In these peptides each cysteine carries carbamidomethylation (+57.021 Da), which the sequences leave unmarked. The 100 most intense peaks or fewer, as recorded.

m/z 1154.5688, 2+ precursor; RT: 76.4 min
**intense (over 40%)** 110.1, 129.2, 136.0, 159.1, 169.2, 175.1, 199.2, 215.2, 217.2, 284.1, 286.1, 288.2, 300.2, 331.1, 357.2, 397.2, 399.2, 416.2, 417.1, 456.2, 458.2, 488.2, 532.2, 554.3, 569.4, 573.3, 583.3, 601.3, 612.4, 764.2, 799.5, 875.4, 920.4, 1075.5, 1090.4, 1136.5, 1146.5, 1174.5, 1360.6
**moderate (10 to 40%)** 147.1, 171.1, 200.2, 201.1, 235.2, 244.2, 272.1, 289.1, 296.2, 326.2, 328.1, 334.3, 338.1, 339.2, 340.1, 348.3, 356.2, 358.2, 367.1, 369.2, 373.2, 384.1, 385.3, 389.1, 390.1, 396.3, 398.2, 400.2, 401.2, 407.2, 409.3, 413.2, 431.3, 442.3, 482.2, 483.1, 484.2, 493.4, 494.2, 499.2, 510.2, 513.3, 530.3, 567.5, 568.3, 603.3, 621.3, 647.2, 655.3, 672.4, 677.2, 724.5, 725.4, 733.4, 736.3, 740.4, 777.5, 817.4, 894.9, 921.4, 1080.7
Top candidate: TDVDGLYAIGEVSYTGLHGANR
Probability: 99%
Chemical formula: C100H154N28O35
Calculated monoisotopic mass: 2307.1131 Da
Matched intensity: 19%
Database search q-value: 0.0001
Order not shown by the fragments: T1-G5, Y7-I9, G10-E11, S13-T15, G16-L17, G19-A20
Annotated peaks:
H immonium	110.1
Y immonium	136.0
y1	175.1
y2	289.1
y4-H2O	399.2
y4	417.1
b5	488.2
y5	554.3
b6	601.3
y7	724.5
b8-H2O	817.4
y10	1075.5
y11	1174.5
y13	1360.6

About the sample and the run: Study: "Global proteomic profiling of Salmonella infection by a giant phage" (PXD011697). Origin (species): Salmonella phage SPN3US. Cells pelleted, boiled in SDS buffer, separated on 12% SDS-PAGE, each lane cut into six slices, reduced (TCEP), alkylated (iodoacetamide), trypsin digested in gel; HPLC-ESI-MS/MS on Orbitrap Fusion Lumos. Sample details: material: cells; medium: M9CA medium with glucose. The protease here was trypsin. The instrument was Orbitrap Fusion Lumos. Expect fragment mass errors of up to 0.5 m/z.